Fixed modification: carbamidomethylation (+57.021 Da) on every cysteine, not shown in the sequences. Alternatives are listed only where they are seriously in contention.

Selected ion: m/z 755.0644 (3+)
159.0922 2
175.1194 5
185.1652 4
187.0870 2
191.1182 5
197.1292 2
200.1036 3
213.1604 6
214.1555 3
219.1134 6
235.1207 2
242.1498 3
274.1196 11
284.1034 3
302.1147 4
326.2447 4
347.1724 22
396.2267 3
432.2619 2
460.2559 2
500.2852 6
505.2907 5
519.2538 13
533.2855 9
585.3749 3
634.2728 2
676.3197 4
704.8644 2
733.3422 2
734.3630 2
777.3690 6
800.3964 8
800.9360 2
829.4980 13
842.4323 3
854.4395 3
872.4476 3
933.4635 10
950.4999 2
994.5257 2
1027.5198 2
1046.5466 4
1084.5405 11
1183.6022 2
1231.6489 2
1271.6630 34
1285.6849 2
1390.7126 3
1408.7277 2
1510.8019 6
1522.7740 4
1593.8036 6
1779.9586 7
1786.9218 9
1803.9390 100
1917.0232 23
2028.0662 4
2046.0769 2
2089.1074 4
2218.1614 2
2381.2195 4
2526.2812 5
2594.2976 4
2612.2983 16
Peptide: FAQLPLANHPQITVVDGGTER
P(correct): 99%
Theoretical neutral mass: 2262.1757 Da | Intensity explained: 63% | Bonds covered: 12 of 20 | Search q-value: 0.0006 | Protein match: 2-C-methyl-D-erythritol 4-phosphate cytidylyltransferase (ispD, A0A330G985) | Residues: 65-85 | Organism: Enterobacter cloacae
Peak annotations:
175.1194 y1
519.2538 y5
733.3422 y7
933.4635 y9
1046.5466 y10
1271.6630 y12
1408.7277 y13
704.8644 y13²⁺
1522.7740 y14
1593.8036 y15
1803.9390 y17
1917.0232 y18
219.1134 b2
347.1724 b3
460.2559 b4
1390.7126 y13-H2O
1786.9218 y17-NH3
950.4999 y18-NH3²⁺
2028.0662 y19-NH3
191.1182 a2
432.2619 a4
200.1036 internal AQ
214.1555 internal QL-CO
235.1207 internal HP
242.1498 internal QL
396.2267 internal PLAN
533.2855 internal PLANH

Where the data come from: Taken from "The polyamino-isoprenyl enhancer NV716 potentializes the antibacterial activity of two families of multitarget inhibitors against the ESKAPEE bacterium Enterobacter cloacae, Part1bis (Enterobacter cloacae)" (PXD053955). Sample species: Enterobacter cloacae. Protease used: trypsin. Analysis was carried out on Q Exactive Plus. Fragment m/z values are singly charged equivalents where a charge could be assigned, and as recorded otherwise.